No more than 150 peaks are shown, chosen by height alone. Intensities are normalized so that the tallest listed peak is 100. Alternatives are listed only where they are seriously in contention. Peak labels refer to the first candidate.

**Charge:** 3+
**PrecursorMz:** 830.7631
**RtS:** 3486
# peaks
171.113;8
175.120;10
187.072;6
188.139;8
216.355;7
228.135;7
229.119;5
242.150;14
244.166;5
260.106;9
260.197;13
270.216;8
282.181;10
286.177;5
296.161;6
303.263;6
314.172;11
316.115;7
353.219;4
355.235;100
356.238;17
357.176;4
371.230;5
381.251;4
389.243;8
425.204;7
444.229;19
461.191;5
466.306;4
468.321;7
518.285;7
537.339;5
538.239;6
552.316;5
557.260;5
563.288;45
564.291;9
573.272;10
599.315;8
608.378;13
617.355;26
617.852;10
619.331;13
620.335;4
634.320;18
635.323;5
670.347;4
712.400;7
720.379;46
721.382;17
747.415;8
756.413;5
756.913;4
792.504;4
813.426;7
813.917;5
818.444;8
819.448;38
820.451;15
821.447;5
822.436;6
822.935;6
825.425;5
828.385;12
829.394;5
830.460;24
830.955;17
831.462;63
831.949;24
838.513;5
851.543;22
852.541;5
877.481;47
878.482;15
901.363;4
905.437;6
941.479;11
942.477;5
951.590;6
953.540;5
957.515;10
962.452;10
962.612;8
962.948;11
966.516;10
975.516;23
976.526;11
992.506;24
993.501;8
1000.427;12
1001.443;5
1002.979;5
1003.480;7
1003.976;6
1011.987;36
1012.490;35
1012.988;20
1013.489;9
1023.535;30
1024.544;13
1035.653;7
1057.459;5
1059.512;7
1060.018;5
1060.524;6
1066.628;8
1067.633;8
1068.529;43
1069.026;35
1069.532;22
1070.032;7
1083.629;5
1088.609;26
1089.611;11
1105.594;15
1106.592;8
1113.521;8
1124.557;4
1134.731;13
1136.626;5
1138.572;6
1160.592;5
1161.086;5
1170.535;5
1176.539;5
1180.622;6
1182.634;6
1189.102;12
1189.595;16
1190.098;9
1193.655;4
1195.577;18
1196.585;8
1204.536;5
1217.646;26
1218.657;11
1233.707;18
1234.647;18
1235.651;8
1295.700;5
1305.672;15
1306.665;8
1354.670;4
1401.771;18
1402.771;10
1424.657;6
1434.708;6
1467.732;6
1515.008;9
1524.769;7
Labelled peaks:
  260.197 y2
  389.243 y3
  518.285 y4
  619.331 y5
  720.379 y6
  819.448 y7
  966.516 y8
  1023.535 y9
  1138.572 y10
  1195.577 y11
  1424.657 y13
  962.452 y17++
  1011.987 y18++
  1068.529 y19++
  1160.592 y20++
  1189.102 y21++
  171.113 b2
  355.235 b3
  468.321 b4
  838.513 b7
  1066.628 b9
  1295.700 b11
  1524.769 b14
  371.230 y3-H2O
  1002.979 y18-H2O++
  1003.480 y18-NH3++
  461.191 int(TTEE)
  356.238 b3 M+1
  620.335 y5 M+1
  721.382 y6 M+1
  820.451 y7 M+1
  821.447 y7 M+2
  962.948 y17++ M+1
  1003.976 y18-NH3++ M+1
  1012.490 y18++ M+1
  1012.988 y18++ M+2
  1013.489 y18++ M+3
  1024.544 y9 M+1
  1067.633 b9 M+1
  1069.026 y19++ M+1
  1069.532 y19++ M+2
  1070.032 y19++ M+3
  1161.086 y20++ M+1
  1189.595 y21++ M+1
  1190.098 y21++ M+2
  1196.585 y11 M+1
Top hit: LGK[+56.0262]IVDRIDNDGDGFVTTEELK
Probability correct: 90%
Mods: propionylation on K3 | Chemical formula: C108H176N28O39 | Error: +1.0 ppm | Intensity explained: 40% | Bond coverage: 17 of 21 | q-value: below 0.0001 | Source protein: Reticulocalbin-1 (RCN1, Q15293) | Measured neutral mass: 2489.267 Da | Order not fixed by the main ion series: D6-R7, I8-D9, N10-D11, L21-K22

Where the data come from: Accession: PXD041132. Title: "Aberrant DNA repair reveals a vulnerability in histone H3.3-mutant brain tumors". The sample was sourced from Homo sapiens. Recorded for this sample: strain: U2OS; material: cells (histone gel bands from total extract). The protein sample was treated with trypsin for digestion. Tandem mass spectra were obtained on Q Exactive HF by means of HCD fragmentation.